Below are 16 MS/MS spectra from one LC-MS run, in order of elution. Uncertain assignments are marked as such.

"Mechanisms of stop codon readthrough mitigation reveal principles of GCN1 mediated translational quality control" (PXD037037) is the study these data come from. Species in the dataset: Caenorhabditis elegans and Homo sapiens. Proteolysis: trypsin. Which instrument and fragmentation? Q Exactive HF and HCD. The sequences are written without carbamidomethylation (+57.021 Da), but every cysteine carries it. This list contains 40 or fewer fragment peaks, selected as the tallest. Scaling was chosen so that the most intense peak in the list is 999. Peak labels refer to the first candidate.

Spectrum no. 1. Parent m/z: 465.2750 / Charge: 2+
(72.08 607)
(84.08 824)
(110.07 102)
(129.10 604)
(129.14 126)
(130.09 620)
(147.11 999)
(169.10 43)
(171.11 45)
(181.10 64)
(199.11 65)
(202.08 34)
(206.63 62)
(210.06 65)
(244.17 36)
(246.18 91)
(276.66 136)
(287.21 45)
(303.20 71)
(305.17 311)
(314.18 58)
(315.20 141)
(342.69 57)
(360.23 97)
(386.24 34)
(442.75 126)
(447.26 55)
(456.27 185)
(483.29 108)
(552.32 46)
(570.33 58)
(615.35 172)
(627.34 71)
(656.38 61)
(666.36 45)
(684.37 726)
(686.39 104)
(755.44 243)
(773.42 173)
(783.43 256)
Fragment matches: y1 at 147.11, y2 at 246.18, y3 at 360.23, y4 at 447.26, b4 at 483.29, b5 at 570.33, b6 at 684.37, b6²⁺ at 342.69, b7 at 783.43, y1-H2O at 129.10, y1-NH3 at 130.09, y6-H2O at 686.39, b5-H2O at 552.32, b5-H2O²⁺ at 276.66, b6-H2O at 666.36, a6 at 656.38, a7 at 755.44, prec-H2O²⁺ at 456.27, internal-SN at 202.08, imm V at 72.08, imm K-NH3 at 84.08
Match: KPKESNVK
Match confidence: 15%
Other contenders: ESKPKNVK (confidence 5%); KPKESVNK (confidence 5%)

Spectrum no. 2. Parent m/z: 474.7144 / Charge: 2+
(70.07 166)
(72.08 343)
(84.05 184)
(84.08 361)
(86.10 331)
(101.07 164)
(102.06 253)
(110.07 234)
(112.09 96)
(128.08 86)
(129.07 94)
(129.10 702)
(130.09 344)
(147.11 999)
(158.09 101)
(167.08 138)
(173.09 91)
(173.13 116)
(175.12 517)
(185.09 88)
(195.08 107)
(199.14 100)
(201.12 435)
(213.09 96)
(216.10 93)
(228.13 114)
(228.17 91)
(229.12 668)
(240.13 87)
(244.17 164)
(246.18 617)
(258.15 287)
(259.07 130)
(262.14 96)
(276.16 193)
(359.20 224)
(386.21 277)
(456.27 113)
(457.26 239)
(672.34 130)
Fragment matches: y1 at 175.12, y3 at 386.21, y4 at 457.26, y6 at 672.34, y1-NH3 at 158.09, b2-CH4SO at 213.09, b2-H2O at 259.07, a1 at 102.06, imm P at 70.07, imm E-H2O at 84.05, imm R-NH3 at 112.09
Match: EM(+15.99)TNAPNR
Match confidence: 75%

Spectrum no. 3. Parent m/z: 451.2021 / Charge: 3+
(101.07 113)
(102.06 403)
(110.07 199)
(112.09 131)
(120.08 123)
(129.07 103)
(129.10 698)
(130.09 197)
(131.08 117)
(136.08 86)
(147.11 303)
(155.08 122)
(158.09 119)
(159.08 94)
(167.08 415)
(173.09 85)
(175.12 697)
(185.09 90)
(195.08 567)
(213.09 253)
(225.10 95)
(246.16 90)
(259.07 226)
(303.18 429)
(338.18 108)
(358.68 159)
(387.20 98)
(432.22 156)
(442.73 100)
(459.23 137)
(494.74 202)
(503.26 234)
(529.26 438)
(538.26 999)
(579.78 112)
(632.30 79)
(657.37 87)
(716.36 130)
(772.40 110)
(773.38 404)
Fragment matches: y1 at 175.12, y2 at 303.18, y3 at 432.22, y4 at 503.26, y5 at 632.30, y7²⁺ at 459.23, y8²⁺ at 494.74, y9²⁺ at 538.26, y1-NH3 at 158.09, y9-H2O²⁺ at 529.26, b2-CH4SO at 213.09, b2-H2O at 259.07, a1 at 102.06, internal-SA-CO at 131.08, internal-SA at 159.08, imm Q at 101.07, imm R-NH3 at 112.09
Match: EM(+15.99)SAREEAEQR
Match confidence: 99%
Modifications: oxidation on M2 | Molecular formula: C51H86N18O23S | Error: +0.8 ppm | Bond coverage: 8 of 10 | Taxon: Caenorhabditis elegans

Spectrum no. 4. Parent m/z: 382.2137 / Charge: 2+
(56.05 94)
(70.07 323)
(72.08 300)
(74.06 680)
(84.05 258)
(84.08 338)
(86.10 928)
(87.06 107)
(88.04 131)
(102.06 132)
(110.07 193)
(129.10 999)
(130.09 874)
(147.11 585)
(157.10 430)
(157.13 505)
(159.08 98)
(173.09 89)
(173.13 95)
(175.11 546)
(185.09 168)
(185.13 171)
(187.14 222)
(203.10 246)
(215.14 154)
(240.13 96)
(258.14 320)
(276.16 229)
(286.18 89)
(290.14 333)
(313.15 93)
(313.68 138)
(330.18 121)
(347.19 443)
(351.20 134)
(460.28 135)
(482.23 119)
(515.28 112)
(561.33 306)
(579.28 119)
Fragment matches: y1 at 147.11, y2 at 276.16, y3 at 347.19, y4 at 460.28, y5 at 561.33, b2 at 203.10, y1-H2O at 129.10, y1-NH3 at 130.09, y2-H2O at 258.14, b2-H2O at 185.09, a1 at 74.06, a2 at 175.11, internal-IA-CO at 157.13, internal-IA at 185.13, internal-TI-CO at 187.14, internal-TI at 215.14, internal-TIA at 286.18, imm E-H2O at 84.05, imm K-NH3 at 84.08, imm L/I at 86.10, imm E at 102.06
Match: TTTIAEK
Match confidence: 95%
Modifications: none | Molecular formula: C32H58N8O13 | Error: +0.7 ppm | Bond coverage: 5 of 6 | Taxon: Caenorhabditis elegans

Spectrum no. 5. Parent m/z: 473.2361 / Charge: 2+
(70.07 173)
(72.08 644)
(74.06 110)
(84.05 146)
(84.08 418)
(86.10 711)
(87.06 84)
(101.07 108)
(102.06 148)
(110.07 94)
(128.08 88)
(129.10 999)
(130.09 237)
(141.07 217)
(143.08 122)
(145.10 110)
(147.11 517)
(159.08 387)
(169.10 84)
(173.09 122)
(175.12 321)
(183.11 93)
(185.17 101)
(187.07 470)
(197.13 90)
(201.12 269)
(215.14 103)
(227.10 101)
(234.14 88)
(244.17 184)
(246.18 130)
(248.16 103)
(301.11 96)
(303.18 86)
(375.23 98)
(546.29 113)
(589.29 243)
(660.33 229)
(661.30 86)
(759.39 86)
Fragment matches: y1 at 147.11, y2 at 246.18, y5 at 546.29, y6 at 660.33, b2 at 187.07, y1-H2O at 129.10, y1-NH3 at 130.09, a2 at 159.08, internal-NGE at 301.11, imm V at 72.08, imm E-H2O at 84.05, imm K-NH3 at 84.08, imm N at 87.06, imm E at 102.06
Match: GEVNGENVK
Match confidence: 90%
Modifications: none | Molecular formula: C38H64N12O16 | Error: +1.4 ppm | Bond coverage: 5 of 8 | Taxon: Caenorhabditis elegans

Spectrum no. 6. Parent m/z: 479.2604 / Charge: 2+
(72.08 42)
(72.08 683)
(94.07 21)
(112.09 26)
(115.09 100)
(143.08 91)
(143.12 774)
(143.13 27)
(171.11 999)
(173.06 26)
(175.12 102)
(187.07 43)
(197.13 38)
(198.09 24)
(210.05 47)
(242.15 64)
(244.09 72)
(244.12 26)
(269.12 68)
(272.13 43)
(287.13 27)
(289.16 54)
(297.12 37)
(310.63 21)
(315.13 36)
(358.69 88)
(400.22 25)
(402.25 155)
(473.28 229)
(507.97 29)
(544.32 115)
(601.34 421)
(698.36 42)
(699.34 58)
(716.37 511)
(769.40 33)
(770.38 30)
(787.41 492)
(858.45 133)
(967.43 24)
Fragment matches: no assignments
Match: unassigned

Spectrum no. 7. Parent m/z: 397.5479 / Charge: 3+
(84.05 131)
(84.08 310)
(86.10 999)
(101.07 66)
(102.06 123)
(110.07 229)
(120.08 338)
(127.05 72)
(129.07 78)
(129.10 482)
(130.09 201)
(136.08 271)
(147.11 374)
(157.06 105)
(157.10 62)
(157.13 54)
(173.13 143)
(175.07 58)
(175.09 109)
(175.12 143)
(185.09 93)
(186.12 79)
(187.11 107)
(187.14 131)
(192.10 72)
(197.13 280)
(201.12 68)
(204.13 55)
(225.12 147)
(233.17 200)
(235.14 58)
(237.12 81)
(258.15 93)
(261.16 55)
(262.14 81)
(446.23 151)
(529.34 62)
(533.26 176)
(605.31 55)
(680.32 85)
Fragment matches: y1 at 147.11, y5 at 605.31, y1-H2O at 129.10, y1-NH3 at 130.09, y2-H2O at 258.15, a2 at 175.07, imm E-H2O at 84.05, imm K-NH3 at 84.08, imm L/I at 86.10, imm E at 102.06
Match: SDGKVVSEIEK
Match confidence: 60%

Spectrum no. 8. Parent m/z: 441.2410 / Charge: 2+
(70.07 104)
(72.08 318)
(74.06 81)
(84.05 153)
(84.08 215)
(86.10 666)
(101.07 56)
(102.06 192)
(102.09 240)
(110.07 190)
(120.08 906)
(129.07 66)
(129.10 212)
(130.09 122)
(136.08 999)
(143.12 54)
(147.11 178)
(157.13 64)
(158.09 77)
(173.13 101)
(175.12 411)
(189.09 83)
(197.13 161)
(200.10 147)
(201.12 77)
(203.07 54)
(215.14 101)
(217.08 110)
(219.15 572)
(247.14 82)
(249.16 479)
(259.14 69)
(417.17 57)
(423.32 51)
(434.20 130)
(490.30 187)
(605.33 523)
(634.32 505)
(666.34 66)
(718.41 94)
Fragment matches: y1 at 175.12, y4 at 490.30, y5 at 605.33, y6 at 718.41, y1-NH3 at 158.09, b2-H2O at 259.14, a2 at 249.16, imm T at 74.06, imm L/I at 86.10, imm Y at 136.08
Match: YIDTLTR
Match confidence: 85%
Modifications: none | Molecular formula: C39H64N10O13 | Error: +2.3 ppm | Bond coverage: 4 of 6 | Taxon: Caenorhabditis elegans

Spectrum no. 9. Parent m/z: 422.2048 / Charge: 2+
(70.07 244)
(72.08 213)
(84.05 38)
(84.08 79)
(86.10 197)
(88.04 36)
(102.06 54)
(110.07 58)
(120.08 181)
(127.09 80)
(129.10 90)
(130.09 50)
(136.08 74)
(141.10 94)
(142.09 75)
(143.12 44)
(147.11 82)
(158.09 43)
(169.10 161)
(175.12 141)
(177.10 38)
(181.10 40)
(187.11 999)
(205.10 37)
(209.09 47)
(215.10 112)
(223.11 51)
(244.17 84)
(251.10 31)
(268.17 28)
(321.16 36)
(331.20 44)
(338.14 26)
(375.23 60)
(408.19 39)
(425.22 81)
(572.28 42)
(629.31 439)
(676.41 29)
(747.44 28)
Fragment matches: y1 at 175.12, y3 at 425.22, y4 at 572.28, y5 at 629.31, b2 at 215.10, y1-NH3 at 158.09, y2-NH3 at 321.16, y3-NH3 at 408.19, a1 at 88.04, a2 at 187.11, internal-GF-CO at 177.10, internal-GF at 205.10, internal-SY-CO at 223.11, internal-SY at 251.10, imm V at 72.08, imm F at 120.08, imm Y at 136.08
Match: DVGFSYR
Match confidence: 70%

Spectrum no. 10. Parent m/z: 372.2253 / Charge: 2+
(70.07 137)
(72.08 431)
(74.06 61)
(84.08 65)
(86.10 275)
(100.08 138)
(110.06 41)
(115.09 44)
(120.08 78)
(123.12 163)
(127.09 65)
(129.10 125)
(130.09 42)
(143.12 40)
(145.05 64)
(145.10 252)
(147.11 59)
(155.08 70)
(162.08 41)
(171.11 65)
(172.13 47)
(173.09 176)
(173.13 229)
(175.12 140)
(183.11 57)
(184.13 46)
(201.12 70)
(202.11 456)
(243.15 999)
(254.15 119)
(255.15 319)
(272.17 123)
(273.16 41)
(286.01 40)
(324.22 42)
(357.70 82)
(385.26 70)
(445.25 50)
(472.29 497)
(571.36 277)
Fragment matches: y1 at 175.12, y2 at 272.17, y3 at 385.26, y5 at 571.36, b2 at 173.09, y2-NH3 at 255.15, b2-H2O at 155.08, a2 at 145.10, imm P at 70.07, imm V at 72.08, imm T at 74.06, imm L/I at 86.10
Match: ATSVLPR
Match confidence: 30%
Other contenders: ATVSLPR (confidence 10%)

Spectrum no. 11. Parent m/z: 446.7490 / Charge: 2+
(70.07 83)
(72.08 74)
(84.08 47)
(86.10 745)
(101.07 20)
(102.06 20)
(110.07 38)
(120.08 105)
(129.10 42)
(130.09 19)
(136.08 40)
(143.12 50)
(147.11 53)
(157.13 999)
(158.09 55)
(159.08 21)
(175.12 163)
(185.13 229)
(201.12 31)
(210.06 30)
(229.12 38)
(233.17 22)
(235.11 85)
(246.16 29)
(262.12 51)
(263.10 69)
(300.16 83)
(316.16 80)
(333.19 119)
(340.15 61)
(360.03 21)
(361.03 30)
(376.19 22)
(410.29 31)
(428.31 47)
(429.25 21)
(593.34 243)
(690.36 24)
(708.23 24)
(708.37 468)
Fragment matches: y1 at 175.12, y2 at 246.16, y3 at 333.19, y5 at 593.34, y6 at 708.37, b2 at 185.13, b3 at 300.16, y1-NH3 at 158.09, y3-NH3 at 316.16, y4-NH3 at 429.25, y6-H2O at 690.36, a2 at 157.13, internal-SA at 159.08, internal-IS at 201.12, internal-ID at 229.12, internal-DF-CO at 235.11, internal-DF at 263.10, internal-IDF at 376.19, imm L/I at 86.10, imm F at 120.08
Match: AIDFISAR
Match confidence: 80%

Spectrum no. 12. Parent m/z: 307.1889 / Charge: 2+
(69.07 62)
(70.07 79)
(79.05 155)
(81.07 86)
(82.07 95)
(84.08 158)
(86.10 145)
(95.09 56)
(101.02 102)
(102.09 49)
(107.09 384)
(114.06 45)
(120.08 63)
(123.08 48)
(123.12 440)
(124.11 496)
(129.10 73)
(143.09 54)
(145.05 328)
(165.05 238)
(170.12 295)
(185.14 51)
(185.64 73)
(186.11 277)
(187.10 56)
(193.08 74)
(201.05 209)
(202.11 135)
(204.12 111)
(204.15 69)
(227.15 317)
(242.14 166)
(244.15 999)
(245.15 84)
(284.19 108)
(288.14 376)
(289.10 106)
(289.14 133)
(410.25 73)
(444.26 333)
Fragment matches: no assignments
Match: none found

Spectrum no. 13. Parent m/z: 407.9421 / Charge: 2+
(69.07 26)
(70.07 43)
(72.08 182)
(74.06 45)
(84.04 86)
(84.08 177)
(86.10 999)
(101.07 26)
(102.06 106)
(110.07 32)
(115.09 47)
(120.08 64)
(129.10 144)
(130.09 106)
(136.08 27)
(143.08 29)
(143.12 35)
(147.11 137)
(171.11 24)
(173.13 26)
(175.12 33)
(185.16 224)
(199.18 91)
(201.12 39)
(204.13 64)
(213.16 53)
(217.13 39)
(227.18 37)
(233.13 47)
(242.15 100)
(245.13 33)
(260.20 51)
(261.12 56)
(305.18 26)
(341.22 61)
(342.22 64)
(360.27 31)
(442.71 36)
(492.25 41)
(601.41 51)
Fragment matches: no assignments
Match: not identified

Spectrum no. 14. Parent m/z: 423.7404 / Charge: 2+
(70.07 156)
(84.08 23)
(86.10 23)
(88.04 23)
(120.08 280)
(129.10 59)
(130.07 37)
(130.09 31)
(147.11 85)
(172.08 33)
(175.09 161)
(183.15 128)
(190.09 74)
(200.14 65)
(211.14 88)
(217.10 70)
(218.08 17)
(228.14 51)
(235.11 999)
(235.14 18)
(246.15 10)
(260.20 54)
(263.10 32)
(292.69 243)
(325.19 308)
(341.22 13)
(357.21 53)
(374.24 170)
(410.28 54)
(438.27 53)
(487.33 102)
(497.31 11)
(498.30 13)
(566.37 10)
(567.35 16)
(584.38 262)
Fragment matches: y1 at 147.11, y2 at 260.20, y3 at 374.24, y4 at 487.33, y5 at 584.38, y5²⁺ at 292.69, b2 at 263.10, y1-H2O at 129.10, y1-NH3 at 130.09, y3-NH3 at 357.21, y5-NH3 at 567.35, a1 at 88.04, a2 at 235.11, internal-PI-CO at 183.15, internal-IN-CO at 200.14, internal-PI at 211.14, internal-IN at 228.14, internal-PIN at 325.19, internal-INL at 341.22, internal-PINL at 438.27, imm P at 70.07, imm K-NH3 at 84.08, imm L/I at 86.10, imm F at 120.08
Match: DFPINLK
Match confidence: 90%
Modifications: none | Molecular formula: C40H63N9O11 | Error: +1.8 ppm | Bond coverage: 5 of 6 | Taxon: Caenorhabditis elegans

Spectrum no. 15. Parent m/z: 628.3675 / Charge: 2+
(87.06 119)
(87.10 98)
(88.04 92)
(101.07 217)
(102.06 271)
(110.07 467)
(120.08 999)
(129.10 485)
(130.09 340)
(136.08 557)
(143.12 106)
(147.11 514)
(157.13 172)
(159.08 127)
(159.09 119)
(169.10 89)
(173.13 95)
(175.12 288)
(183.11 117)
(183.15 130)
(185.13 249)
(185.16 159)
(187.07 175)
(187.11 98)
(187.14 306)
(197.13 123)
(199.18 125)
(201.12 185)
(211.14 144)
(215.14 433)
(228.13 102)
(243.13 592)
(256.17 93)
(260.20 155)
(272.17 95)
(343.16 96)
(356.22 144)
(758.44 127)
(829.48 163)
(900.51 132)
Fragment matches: no assignments
Match: no peptide assigned

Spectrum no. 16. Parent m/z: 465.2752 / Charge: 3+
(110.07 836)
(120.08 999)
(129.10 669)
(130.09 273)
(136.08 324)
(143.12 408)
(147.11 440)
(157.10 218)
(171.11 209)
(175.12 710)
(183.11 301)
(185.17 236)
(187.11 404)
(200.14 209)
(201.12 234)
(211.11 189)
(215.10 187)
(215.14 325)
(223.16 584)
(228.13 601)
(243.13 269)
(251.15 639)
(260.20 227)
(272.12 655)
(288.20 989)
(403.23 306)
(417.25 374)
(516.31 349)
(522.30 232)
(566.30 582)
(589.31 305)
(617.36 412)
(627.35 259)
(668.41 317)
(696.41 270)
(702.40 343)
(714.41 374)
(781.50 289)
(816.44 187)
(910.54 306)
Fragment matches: y1 at 147.11, y2 at 260.20, y6 at 668.41, y7 at 781.50, y8 at 910.54, b2 at 157.10, b3 at 272.12, y1-NH3 at 130.09, a2 at 129.10, imm H at 110.07
Match: VGDVLEITAHVLK
Match confidence: 98%
Modifications: none | Molecular formula: C63H108N16O19 | Error: +4.4 ppm | Bond coverage: 7 of 12 | Taxon: Caenorhabditis elegans